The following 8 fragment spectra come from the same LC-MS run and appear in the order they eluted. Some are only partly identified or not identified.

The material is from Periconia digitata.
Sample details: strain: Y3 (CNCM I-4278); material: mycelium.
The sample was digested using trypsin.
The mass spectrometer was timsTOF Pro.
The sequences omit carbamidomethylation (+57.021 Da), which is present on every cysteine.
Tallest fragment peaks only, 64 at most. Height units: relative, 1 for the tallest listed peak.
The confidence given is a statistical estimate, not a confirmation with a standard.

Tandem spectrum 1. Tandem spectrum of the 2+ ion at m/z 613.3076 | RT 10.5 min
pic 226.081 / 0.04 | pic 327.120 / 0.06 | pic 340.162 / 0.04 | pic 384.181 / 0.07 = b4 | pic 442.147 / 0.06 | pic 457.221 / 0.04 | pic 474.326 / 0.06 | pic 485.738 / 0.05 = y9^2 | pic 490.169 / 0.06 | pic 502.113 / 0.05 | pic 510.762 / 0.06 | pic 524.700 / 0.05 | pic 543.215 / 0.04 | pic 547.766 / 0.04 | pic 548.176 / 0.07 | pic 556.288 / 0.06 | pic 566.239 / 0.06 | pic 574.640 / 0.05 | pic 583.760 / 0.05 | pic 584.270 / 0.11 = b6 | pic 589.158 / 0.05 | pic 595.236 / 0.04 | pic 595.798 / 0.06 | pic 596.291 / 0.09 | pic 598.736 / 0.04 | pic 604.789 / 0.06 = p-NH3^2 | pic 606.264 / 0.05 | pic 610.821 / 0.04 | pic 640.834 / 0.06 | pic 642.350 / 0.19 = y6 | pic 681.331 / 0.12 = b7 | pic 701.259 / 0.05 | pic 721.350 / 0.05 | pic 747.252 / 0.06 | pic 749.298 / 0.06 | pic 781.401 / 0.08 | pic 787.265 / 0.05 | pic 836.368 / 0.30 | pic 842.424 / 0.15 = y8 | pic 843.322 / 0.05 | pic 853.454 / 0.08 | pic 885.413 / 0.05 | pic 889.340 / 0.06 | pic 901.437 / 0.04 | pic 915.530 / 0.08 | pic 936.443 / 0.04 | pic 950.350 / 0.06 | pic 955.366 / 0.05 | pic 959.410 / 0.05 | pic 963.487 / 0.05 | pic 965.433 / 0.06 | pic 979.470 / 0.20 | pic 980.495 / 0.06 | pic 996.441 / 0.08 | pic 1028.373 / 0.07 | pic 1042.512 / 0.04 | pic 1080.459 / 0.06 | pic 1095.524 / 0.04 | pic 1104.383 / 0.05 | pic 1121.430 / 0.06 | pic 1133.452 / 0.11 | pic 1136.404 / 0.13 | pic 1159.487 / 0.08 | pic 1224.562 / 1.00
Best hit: SPAQAEPPSSVR
Est. probability: 90%
Molecular formula: C51H84N16O19 | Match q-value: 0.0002 | Source protein: Uncharacterized protein (PDIGIT_LOCUS10485, A0A9W4UIT7) | Order taken from the database: S1-A3, A5-E6, P8-R12

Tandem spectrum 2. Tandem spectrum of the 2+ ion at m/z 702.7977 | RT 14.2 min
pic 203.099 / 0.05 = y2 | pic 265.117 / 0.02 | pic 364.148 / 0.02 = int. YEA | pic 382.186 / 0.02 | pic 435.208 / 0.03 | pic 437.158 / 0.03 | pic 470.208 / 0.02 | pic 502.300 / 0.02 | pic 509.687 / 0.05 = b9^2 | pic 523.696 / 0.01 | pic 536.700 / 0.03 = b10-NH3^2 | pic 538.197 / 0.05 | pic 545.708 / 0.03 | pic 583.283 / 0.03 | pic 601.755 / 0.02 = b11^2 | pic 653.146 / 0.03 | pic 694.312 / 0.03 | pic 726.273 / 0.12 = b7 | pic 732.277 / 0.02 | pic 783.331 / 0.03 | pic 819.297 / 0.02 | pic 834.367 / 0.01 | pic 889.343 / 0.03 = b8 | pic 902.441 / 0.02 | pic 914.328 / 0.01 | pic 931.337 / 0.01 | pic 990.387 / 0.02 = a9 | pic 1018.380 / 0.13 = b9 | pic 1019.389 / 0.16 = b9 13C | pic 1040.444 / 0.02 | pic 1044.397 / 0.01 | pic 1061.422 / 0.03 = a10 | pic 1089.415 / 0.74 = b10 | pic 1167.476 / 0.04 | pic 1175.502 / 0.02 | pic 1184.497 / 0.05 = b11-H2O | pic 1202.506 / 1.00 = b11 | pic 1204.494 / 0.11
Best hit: ASHNNSDYEAIPS
Est. probability: 90%
Molecular formula: C58H85N17O24 | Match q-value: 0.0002 | Source protein: Cardiolipin synthase N-terminal domain-containing protein (PDIGIT_LOCUS10000, A0A9W4UJL8) | Order taken from the database: A1-D7, P12-S13

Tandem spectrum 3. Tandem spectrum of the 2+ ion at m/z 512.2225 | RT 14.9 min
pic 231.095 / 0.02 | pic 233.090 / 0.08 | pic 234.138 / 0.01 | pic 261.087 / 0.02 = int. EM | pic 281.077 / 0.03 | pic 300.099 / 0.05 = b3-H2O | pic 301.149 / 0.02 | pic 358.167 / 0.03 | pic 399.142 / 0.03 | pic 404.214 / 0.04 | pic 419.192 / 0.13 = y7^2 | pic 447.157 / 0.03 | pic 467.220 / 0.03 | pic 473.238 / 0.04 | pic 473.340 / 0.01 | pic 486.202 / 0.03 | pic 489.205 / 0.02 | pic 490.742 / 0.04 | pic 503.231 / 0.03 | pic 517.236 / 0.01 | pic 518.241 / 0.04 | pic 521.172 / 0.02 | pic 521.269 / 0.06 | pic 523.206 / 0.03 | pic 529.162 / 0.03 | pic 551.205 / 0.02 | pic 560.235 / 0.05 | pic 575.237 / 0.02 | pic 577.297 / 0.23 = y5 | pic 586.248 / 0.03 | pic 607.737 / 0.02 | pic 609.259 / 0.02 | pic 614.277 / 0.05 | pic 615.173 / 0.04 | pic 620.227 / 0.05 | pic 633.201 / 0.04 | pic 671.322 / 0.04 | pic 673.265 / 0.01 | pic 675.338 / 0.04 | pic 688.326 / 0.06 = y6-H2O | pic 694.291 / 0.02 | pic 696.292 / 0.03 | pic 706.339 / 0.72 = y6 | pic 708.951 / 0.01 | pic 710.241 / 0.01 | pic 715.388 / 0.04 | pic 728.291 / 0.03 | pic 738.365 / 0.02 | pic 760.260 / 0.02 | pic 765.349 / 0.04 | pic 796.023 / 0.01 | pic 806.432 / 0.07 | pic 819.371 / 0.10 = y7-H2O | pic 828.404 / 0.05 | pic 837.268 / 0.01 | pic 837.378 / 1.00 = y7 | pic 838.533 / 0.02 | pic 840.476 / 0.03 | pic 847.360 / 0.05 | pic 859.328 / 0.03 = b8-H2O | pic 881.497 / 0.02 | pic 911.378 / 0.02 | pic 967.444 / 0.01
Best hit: GEMEEVMAK
Est. probability: 90%
Molecular formula: C41H70N10O16S2 | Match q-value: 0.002 | Source protein: GTPase-activating protein GYP5 (PDIGIT_LOCUS1644, A0A9W4XEC2) | Order taken from the database: G1-E2, E5-K9

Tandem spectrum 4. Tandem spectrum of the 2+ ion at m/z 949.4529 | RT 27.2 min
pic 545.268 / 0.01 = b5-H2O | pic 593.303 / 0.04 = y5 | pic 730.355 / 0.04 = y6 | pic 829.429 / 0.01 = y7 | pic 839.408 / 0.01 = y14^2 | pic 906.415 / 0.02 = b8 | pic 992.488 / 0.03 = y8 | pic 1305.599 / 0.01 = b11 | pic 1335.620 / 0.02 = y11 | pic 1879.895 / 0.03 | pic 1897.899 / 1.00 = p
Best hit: GYQTIDEVYVHPSSFR
Est. probability: 90%
Molecular formula: C86H124N22O27 | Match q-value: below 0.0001 | Source protein: Cation efflux protein (PDIGIT_LOCUS2067, A0A9W4U4D6) | Order taken from the database: G1-Y2, Q3-I5, D6-V8, P12-R16

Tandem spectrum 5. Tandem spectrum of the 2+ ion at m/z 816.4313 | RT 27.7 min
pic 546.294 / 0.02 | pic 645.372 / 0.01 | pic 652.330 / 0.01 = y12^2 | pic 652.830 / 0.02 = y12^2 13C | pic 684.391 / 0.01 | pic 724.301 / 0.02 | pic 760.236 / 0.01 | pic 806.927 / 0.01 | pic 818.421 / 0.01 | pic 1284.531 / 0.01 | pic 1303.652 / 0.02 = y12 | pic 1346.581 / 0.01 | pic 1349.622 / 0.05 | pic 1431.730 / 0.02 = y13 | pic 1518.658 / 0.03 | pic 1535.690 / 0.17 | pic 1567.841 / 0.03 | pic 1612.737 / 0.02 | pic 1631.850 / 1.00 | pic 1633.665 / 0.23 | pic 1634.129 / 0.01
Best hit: SIKPM[Oxidation]DVEGIVNSVK
Est. probability: 60%

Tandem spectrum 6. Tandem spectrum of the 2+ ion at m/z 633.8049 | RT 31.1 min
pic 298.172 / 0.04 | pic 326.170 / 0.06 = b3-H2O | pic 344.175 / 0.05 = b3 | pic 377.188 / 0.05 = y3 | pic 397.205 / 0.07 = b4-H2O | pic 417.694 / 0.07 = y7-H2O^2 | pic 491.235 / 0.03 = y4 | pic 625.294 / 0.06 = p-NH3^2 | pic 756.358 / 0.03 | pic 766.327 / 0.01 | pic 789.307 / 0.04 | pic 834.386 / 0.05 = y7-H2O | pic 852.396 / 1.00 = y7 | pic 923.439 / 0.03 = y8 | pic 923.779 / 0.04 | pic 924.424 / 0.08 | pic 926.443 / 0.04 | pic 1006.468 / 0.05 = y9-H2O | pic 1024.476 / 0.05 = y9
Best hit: [Acetyl]-SLTAPYTNAMR
Est. probability: 90%
Molecular formula: C54H87N15O18S | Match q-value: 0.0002 | Source protein: MACPF domain-containing protein (PDIGIT_LOCUS3599, A0A9W4U9C4) | Order taken from the database: S1-L2, P5-T7, A9-R11

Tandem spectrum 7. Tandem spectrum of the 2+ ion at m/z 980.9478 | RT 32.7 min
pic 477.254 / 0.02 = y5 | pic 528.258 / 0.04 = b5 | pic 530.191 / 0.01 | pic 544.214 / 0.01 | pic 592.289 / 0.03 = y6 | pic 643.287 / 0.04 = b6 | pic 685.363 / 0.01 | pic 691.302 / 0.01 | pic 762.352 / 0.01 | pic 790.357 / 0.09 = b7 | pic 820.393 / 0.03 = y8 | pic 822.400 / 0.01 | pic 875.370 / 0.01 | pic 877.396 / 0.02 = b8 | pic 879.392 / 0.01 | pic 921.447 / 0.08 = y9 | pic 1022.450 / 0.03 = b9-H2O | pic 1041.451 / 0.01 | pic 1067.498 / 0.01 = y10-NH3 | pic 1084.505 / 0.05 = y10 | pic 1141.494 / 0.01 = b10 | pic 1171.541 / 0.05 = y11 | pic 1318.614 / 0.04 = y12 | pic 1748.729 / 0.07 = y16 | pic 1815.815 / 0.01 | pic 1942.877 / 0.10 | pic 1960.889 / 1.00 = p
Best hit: VLEADDFSYTDLDGSVSK
Est. probability: 90%
Molecular formula: C85H129N19O34 | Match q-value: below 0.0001 | Source protein: Phosphoglucomutase (PDIGIT_LOCUS13590, A0A9W4XQD5) | Order taken from the database: V1-L2, E3-D5, D11-L12, G14-K18

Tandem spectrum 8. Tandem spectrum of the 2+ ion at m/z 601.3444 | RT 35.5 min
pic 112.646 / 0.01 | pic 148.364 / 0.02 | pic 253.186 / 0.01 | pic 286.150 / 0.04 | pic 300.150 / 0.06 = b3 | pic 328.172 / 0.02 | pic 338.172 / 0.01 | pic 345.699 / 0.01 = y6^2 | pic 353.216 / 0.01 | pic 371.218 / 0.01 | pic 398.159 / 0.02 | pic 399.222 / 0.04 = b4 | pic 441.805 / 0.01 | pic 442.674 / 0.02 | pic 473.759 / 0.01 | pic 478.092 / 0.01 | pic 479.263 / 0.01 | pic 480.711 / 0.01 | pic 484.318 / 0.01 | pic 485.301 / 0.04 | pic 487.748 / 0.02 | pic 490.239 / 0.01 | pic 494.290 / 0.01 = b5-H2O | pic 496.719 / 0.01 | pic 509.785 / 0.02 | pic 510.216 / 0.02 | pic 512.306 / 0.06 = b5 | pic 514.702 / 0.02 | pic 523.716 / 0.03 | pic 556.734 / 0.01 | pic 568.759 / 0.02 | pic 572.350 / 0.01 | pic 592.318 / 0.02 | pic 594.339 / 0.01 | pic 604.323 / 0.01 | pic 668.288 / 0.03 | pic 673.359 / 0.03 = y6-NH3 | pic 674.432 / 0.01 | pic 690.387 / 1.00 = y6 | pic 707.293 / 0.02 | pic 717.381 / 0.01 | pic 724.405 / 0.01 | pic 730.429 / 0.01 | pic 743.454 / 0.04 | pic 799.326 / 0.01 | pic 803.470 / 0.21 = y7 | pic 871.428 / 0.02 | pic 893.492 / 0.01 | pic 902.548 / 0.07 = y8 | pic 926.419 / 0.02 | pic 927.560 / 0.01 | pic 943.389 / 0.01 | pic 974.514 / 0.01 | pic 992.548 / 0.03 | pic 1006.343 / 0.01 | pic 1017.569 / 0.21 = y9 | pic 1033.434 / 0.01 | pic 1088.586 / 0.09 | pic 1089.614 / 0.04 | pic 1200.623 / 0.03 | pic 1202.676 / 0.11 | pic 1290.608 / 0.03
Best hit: IADVLPFGTLR
Est. probability: 90%
Molecular formula: C56H92N14O15 | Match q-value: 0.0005 | Source protein: Aminoacyl-transfer RNA synthetases class-II family profile domain-containing protein (PDIGIT_LOCUS12513, A0A9W4UQN2) | Order taken from the database: I1-A2, P6-R11